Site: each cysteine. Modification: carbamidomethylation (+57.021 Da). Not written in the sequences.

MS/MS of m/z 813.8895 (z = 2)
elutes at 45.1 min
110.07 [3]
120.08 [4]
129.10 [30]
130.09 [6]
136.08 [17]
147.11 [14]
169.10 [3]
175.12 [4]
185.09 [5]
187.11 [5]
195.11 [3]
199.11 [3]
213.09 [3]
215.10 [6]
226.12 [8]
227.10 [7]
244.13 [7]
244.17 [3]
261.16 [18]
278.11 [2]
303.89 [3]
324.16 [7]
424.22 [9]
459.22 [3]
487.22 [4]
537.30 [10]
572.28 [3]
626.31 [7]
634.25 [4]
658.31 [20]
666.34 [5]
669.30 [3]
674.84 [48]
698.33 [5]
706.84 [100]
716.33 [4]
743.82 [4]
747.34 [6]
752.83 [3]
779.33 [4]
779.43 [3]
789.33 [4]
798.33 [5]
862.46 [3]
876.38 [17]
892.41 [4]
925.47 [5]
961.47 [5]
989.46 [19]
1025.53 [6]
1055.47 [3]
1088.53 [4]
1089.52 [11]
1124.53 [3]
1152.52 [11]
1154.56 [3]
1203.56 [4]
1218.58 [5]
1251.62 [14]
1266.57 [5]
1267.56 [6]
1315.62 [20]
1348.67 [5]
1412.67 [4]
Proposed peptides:
  VDPPEYM(ox)LELYNK, 99%
Chemical formula: C74H111N15O24S
Error: -0.2 ppm
Share of listed intensity explained: 76%
Backbone bonds with an ion: 10 of 12
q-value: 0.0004
Species: Homo sapiens
Order taken from the database: V1-D2, Y6-M7
Peak identities:
- y1-H2O, 129.10
- y1-NH3, 130.09
- immonium Y, 136.08
- y1, 147.11
- int(DP-CO), 185.09
- a2, 187.11
- int(PP), 195.11
- int(PE-CO), 199.11
- int(DP), 213.09
- b2, 215.10
- int(PE), 227.10
- y2-NH3, 244.13
- y2, 261.16
- int(YN), 278.11
- int(PPE), 324.16
- y3, 424.22
- int(PPEY), 487.22
- y4, 537.30
- y10-CH4SO++, 626.31
- int(PPEYM(ox)), 634.25
- y10++, 658.31
- y5, 666.34
- y11-CH4SO++, 674.84
- y11-NH3++, 698.33
- y11++, 706.84
- int(PPEYM(ox)L), 747.34
- int(PEYM(ox)LE), 779.33
- y6, 779.43
- y7-CH4SO, 862.46
- y8-CH4SO, 1025.53
- y8, 1089.52
- y9-CH4SO, 1154.56
- b10, 1203.56
- y9, 1218.58
- y10-CH4SO, 1251.62
- y10, 1315.62
- y11-CH4SO, 1348.67
- y11, 1412.67

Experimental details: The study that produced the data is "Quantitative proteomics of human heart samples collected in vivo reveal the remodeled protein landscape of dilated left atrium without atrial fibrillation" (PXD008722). organism=Homo sapiens. Protease used: trypsin. MS/MS on Q Exactive, fragmentation by HCD.